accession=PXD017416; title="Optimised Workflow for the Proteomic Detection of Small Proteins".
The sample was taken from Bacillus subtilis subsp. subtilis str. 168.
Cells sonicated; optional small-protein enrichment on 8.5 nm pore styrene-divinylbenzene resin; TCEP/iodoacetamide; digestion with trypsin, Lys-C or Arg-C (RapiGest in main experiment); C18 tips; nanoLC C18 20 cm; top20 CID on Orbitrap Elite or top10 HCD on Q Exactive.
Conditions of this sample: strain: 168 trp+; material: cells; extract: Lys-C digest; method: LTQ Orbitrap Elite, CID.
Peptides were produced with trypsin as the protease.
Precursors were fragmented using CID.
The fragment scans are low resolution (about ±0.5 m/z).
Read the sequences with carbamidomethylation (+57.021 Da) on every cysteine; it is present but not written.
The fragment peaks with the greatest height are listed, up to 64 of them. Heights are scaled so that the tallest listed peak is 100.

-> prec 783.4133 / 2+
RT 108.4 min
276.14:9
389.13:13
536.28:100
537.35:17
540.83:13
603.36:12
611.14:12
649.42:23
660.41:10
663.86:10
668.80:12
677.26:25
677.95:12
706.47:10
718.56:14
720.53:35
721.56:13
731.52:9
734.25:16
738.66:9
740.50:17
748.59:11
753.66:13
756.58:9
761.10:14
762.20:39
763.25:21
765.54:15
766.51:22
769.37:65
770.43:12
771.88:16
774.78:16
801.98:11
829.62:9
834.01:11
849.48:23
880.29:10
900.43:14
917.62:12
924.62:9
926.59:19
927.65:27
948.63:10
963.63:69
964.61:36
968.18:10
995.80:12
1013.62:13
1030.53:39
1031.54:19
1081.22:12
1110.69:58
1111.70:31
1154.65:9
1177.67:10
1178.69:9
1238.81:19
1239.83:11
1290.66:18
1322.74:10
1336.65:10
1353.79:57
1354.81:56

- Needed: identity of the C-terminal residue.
  Lysine, symbol K.

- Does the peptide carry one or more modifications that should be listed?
  No modifications to list.

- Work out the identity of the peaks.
  276.14 = y2, 389.13 = y3, 536.28 = y4, 649.42 = y5, 720.53 = y6, 849.48 = y7, 963.63 = y8, 1110.69 = y9, 1238.81 = y10, 1353.79 = y11, 603.36 = b5, 917.62 = b8, 1030.53 = b9, 1177.67 = b10, 1290.66 = b11, 1336.65 = y11-17, 900.43 = b8-17, 1013.62 = b9-17, 774.78 = precursor-18(2+), 537.35 = y4 isotope, 721.56 = y6 isotope, 964.61 = y8 isotope, 1031.54 = b9 isotope, 1111.70 = y9 isotope, 1178.69 = b10 isotope, 1239.83 = y10 isotope, 1354.81 = y11 isotope

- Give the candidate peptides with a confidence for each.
  VIDQFNEAIFLEK (0.99)

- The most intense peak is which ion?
  m/z 536.28 is due to y4, that is, the last 4 residues (FLEK), charge 1+.

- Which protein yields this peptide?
  Uncharacterized protein YfmQ (yfmQ, O06475), residues 61 to 73.